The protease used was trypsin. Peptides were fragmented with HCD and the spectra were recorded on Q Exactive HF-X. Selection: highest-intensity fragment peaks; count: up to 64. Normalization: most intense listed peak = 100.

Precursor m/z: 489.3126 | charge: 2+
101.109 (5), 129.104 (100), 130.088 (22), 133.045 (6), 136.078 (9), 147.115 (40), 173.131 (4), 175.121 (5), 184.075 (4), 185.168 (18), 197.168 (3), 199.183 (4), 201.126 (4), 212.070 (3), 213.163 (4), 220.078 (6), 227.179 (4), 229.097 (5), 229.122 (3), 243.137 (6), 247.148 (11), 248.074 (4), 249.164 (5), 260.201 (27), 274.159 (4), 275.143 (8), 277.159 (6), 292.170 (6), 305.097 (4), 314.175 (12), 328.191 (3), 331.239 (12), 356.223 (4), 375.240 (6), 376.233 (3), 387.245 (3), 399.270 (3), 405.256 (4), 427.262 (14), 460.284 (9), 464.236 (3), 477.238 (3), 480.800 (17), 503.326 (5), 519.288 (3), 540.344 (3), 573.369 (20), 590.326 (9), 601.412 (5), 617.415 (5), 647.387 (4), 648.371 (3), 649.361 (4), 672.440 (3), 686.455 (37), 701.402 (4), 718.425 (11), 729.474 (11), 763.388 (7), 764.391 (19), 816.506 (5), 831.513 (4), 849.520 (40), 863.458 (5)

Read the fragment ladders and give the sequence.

The precursor appears at m/z 489.3126 with charge 2+; its neutral mass is 976.611 Da.

The y series is read from the C-terminus and starts from water plus a proton (19.018):
y1 147.115: +128.097 = K
y2 260.201: +113.086 = L/I
y3 331.239: +71.038 = A
y4 460.284: +129.045 = E
y5 573.369: +113.085 = L/I
y6 686.455: +113.086 = L/I
y7 849.520: +163.065 = Y
Between the last y ion and the whole peptide (MH+): 128.10 = K

Here is the b series, read from the N-terminus and starting from a proton (1.007):
b2 292.170: +291.163 = perhaps K + Y (order unknown)
b3 405.256: +113.086 = L/I
b5 647.387: +242.131 = perhaps E + L/I, or K + N (order unknown)
b6 718.425: +71.038 = A
b7 831.513: +113.088 = L/I
What remains between the final b ion and the whole peptide (MH+, less water)? 128.09 = K

It matches KYILEAIK, which is 976.596 Da by calculation. The masses do not tell L from I, so that choice is not read from the ladders.

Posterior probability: 0.90
Other candidates: KYILEALK (confidence 0.05)
Fragment ions (top candidate): a1 (101.109), y1-H2O (129.104), y1-NH3 (130.088), imm(Y) (136.078), y1 (147.115), IL-CO internal (199.183), IL internal (227.179), LE internal (243.137), YI-CO internal (249.164), y2 (260.201), b2-H2O (274.159), b2-NH3 (275.143), YI internal (277.159), b2 (292.170), LEA internal (314.175), y3 (331.239), ILE internal (356.223), b3-H2O (387.245), b3 (405.256), ILEA internal (427.262), y4 (460.284), prec-NH3^2 (480.800), YILE internal (519.288), y5 (573.369), b5 (647.387), y6 (686.455), b6-NH3 (701.402), b6 (718.425), b7 (831.513), y7 (849.520)